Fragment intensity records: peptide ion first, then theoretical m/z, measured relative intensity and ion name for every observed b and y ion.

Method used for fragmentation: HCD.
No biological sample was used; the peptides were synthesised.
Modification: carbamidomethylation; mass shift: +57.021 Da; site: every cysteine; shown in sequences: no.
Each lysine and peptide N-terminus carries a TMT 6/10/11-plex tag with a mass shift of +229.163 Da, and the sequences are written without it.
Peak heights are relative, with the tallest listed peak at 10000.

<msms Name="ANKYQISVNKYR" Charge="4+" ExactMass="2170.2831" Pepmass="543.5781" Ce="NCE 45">
<mz_values>175.1190 301.2073 338.1823 386.7577 415.2502 468.2894 498.2954 532.3187 554.8375 588.8607 612.0433 618.8668 624.3683 632.3767 700.3984 738.9324 809.4831 935.5715 995.5836 1063.6300 1108.6676 1236.7262 1399.7896</mz_values>
<intensity_values>7700 2200 1200 8799 2000 6201 1000 10000 900 2600 600 1200 900 2700 700 600 1100 700 1899 500 1100 1200 400</intensity_values>
<assignment>"y1" "b1" "y2" "b3^2+" "b2" "b4^2+" "y6^2+" "b5^2+" "y7^2+" "b6^2+" "b10^3+" "y8^2+" "y11^3+" "b7^2+" "y9^2+" "b9^2+" "y4" "b4" "y6" "b5" "y7" "y8" "y9"</assignment>
</msms>

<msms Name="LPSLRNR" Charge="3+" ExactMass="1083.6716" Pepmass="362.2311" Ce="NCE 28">
<mz_values>175.1190 223.1351 279.6772 289.1619 323.1932 343.2543 371.7196 398.7657 455.7872 527.3391 640.4232 742.4318</mz_values>
<intensity_values>3899 300 700 2500 200 10000 8901 3000 3000 5298 400 500</intensity_values>
<assignment>"y1" "y3^2+" "y4^2+" "y2" "y5^2+" "b1" "y6^2+" "b5^2+" "b6^2+" "b3" "b4" "y6"</assignment>
</msms>

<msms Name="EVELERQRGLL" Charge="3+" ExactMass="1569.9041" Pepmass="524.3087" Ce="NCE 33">
<mz_values>132.1019 245.1860 359.2128 371.7378 436.2591 458.2812 492.8011 557.3087 586.3671 587.3238 606.8566 635.3593 700.4079 829.4504</mz_values>
<intensity_values>3401 300 1300 4199 900 2000 10000 500 1500 7998 2900 200 1801 1400</intensity_values>
<assignment>"y1" "y2" "b1" "y6^2+" "y7^2+" "b2" "y8^2+" "b7^2+" "y5" "b3" "y10^2+" "b8^2+" "b4" "b5"</assignment>
</msms>

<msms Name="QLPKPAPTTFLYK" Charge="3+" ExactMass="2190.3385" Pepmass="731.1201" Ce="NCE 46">
<mz_values>120.0811 358.2288 376.2757 463.3154 471.3128 511.8418 539.3391 547.3604 646.4105 652.4232 696.9344 799.4915 900.5392 925.6235 1001.5869 1098.6396 1266.7295</mz_values>
<intensity_values>600 10000 3101 2400 4299 200 2900 1200 300 1300 200 600 400 300 200 600 300</intensity_values>
<assignment>"imm(F)" "b1" "y1" "b4^2+" "b2" "b5^2+" "y2" "b6^2+" "b8^2+" "y3" "b9^2+" "y4" "y5" "b4" "y6" "y7" "y9"</assignment>
</msms>

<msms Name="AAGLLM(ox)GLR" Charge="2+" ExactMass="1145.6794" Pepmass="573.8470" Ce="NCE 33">
<mz_values>175.1190 301.2073 372.2444 542.3500 655.4340</mz_values>
<intensity_values>500 200 100 10000 300</intensity_values>
<assignment>"y1" "b1" "b2" "b4" "b5"</assignment>
</msms>

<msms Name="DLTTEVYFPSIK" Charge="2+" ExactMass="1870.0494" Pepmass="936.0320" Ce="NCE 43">
<mz_values>345.1971 376.2757 458.2812 489.3598 559.3289 576.3918 660.3766 673.4446 789.4192 820.5130 888.4876 983.5764 1051.5509 1082.6448 1198.6193</mz_values>
<intensity_values>10000 5498 3201 1600 2300 700 1700 4600 5898 1000 2800 300 1200 100 300</intensity_values>
<assignment>"b1" "y1" "b2" "y2" "b3" "y3" "b4" "y4" "b5" "y5" "b6" "y6" "b7" "y7" "b8"</assignment>
</msms>

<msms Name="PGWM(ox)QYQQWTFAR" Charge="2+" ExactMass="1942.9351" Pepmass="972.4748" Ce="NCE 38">
<mz_values>175.1190 246.1561 327.2230 384.2444 393.2245 494.2722 570.3237 680.3515 717.3591 808.4100 845.4177 936.4686 1008.4811 1099.5320 1136.5397 1227.5906 1264.5983</mz_values>
<intensity_values>10000 2100 700 8999 3501 2900 8398 1899 1100 2000 1600 2100 700 2100 900 2400 600</intensity_values>
<assignment>"y1" "y2" "b1" "b2" "y3" "y4" "b3" "y5" "b4" "y6" "b5" "y7" "b6" "y8" "b7" "y9" "b8"</assignment>
</msms>

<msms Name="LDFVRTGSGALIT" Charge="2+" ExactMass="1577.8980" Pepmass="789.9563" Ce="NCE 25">
<mz_values>233.1496 343.2543 458.2812 481.2870 553.3138 581.8245 605.3496 617.3431 618.3457 673.8851 704.4180 730.4271 875.4945 974.5629 1121.6313 1236.6583 1346.7629</mz_values>
<intensity_values>500 900 2500 100 100 200 200 700 100 4099 200 10000 200 100 1000 400 300</intensity_values>
<assignment>"y2" "b1" "b2" "b6^2+" "b8^2+" "b9^2+" "b3" "b10^2+" "y7" "b11^2+" "b4" "b12^2+" "y9" "y10" "y11" "y12" "b11"</assignment>
</msms>

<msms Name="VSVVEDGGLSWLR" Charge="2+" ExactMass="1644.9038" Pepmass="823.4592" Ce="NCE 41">
<mz_values>175.1190 288.2030 329.2386 416.2707 474.2823 515.3391 561.3143 614.4075 674.3984 731.4199 743.4501 788.4413 858.4770 903.4683 915.4985 972.5200 1032.5109 1085.6040 1131.5793 1172.6360 1230.6477 1317.6797</mz_values>
<intensity_values>5801 700 3899 4800 700 3301 600 2400 200 300 1400 10000 2200 1500 700 2900 800 700 1000 800 600 1899</intensity_values>
<assignment>"y1" "y2" "b1" "b2" "y3" "b3" "y4" "b4" "y5" "y6" "b5" "y7" "b6" "y8" "b7" "b8" "y9" "b9" "y10" "b10" "y11" "y12"</assignment>
</msms>

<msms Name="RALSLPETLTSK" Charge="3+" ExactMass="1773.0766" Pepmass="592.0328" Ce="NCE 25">
<mz_values>229.1579 282.6814 329.2159 339.2234 376.2757 385.7579 389.7472 434.2843 463.3078 498.8056 502.7949 549.3295 564.3555 570.3925 605.8715 656.3953 677.4395 699.9113 770.5086 778.4872 907.5298 996.6039 1004.5825 1097.6516 1210.7357</mz_values>
<intensity_values>200 700 400 300 1899 1300 300 900 5898 4199 2200 6499 10000 100 8398 5000 2600 1000 2400 2500 800 1200 1200 1100 500</intensity_values>
<assignment>"b2^2+" "y3^2+" "b4^2+" "y4^2+" "y1" "b5^2+" "y5^2+" "b6^2+" "y2" "b7^2+" "y7^2+" "b8^2+" "y3" "b3" "b9^2+" "b10^2+" "y4" "b11^2+" "b5" "y5" "y6" "b7" "y7" "b8" "b9"</assignment>
</msms>

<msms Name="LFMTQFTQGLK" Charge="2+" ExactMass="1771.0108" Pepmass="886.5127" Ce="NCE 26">
<mz_values>343.2543 376.2757 489.3598 490.3227 546.3813 621.3632 674.4398 715.3892 722.4108 775.4875 850.4694 922.5559 997.5378 1050.6145 1098.5856 1151.6622 1226.6440 1282.7026 1283.6655 1396.7496 1429.7711</mz_values>
<intensity_values>10000 9199 1400 6099 6699 7002 3501 500 4099 5801 5898 6001 4099 3501 2600 6401 2600 4199 3101 3999 6899</intensity_values>
<assignment>"b1" "y1" "y2" "b2" "y3" "b3" "y4" "y10^2+" "b4" "y5" "b5" "y6" "b6" "y7" "b7" "y8" "b8" "y9" "b9" "b10" "y10"</assignment>
</msms>